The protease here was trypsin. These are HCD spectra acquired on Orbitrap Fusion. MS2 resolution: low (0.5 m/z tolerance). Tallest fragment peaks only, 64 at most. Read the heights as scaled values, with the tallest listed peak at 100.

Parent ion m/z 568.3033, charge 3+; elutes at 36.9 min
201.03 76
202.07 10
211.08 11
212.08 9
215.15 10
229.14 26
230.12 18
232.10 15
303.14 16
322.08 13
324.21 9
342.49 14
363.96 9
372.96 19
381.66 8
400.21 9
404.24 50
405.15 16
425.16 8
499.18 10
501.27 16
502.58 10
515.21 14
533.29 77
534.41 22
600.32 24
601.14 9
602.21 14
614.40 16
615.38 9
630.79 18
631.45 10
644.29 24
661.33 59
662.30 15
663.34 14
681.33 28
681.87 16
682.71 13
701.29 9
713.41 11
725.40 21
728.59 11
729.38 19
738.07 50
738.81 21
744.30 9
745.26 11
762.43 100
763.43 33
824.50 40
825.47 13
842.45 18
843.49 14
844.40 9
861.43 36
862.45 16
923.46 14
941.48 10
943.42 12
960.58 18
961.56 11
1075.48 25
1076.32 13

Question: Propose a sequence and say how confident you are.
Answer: EVLTGKDVVTQETAGR - 0.99

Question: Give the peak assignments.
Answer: 232.10 -> y2+, 303.14 -> y3+, 404.24 -> y4+, 533.29 -> y5+, 661.33 -> y6+, 762.43 -> y7+, 381.66 -> y7++, 861.43 -> y8+, 960.58 -> y9+, 1075.48 -> y10+, 630.79 -> y12++, 681.33 -> y13++, 738.07 -> y14++, 229.14 -> b2+, 842.45 -> b8+, 941.48 -> b9+, 215.15 -> y2-NH3+, 644.29 -> y6-NH3+, 211.08 -> b2-H2O+, 324.21 -> b3-H2O+, 425.16 -> b4-H2O+, 725.40 -> b7-H2O+, 824.50 -> b8-H2O+, 201.03 -> a2+, 405.15 -> y4+ isotope, 534.41 -> y5+ isotope, 662.30 -> y6+ isotope, 763.43 -> y7+ isotope, 825.47 -> b8-H2O+ isotope, 862.45 -> y8+ isotope, 961.56 -> y9+ isotope, 1076.32 -> y10+ isotope